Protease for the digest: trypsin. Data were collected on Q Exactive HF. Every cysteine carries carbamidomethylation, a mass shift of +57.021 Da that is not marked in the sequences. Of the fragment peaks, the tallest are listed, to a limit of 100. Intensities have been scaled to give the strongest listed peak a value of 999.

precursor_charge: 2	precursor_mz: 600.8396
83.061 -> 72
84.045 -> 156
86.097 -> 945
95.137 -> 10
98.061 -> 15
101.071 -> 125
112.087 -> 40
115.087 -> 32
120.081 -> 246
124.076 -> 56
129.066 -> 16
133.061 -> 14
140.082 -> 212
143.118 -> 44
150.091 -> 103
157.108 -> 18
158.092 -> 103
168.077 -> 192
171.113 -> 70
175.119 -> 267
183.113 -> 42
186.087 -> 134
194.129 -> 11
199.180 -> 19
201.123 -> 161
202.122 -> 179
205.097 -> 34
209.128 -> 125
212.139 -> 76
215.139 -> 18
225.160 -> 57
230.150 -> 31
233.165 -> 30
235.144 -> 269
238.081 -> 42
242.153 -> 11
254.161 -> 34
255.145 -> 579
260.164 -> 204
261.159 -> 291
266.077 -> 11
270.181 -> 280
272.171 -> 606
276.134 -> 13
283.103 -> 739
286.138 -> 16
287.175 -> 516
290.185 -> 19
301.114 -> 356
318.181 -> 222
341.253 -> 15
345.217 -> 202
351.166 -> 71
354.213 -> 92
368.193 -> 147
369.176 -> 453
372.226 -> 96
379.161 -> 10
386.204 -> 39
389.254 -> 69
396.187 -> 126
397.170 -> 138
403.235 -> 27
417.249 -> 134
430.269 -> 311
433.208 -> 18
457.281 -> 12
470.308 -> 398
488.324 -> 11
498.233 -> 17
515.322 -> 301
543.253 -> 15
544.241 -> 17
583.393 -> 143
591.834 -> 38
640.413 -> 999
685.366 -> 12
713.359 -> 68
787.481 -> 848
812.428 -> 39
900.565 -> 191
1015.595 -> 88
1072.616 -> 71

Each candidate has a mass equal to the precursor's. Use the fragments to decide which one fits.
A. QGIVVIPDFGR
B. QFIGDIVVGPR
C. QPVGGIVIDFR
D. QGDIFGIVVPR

D
In terms of matched b and y ions, the counts are 4 for A, 5 for B, 2 for C and 11 for D.

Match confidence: confident, 99%
Fragment matches:
- y6, 640.413
- imm(L/I), 86.097
- y7, 787.481
- b3-H2O, 283.103
- y2, 272.171
- y2-NH3, 255.145
- y4, 470.308
- b3, 301.114
- IF internal, 261.159
- GIV internal, 270.181
- y1, 175.119
- imm(F), 120.081
- IFG internal, 318.181
- b2-H2O, 168.077
- y8, 900.565
- imm(Q-NH3), 84.045
- y5, 583.393
- b4-NH3, 397.170
- FGIV internal, 417.249
- b2, 186.087
- b4-H2O, 396.187
- a1, 101.071
- a2, 158.092
- y3-NH3, 354.213
- y9, 1015.595
- y10, 1072.616
- GI internal, 171.113
- b7-H2O, 713.359
- GI-CO internal, 143.118
- imm(R-NH3), 112.087
- b8-H2O, 812.428
- prec-H2O++, 591.834
- y2-H2O, 254.161
- FG internal, 205.097
- IF-CO internal, 233.165
- GDIF internal, 433.208
- y1-H2O, 157.108
- b5-NH3, 544.241
- GDI internal, 286.138
- b5-H2O, 543.253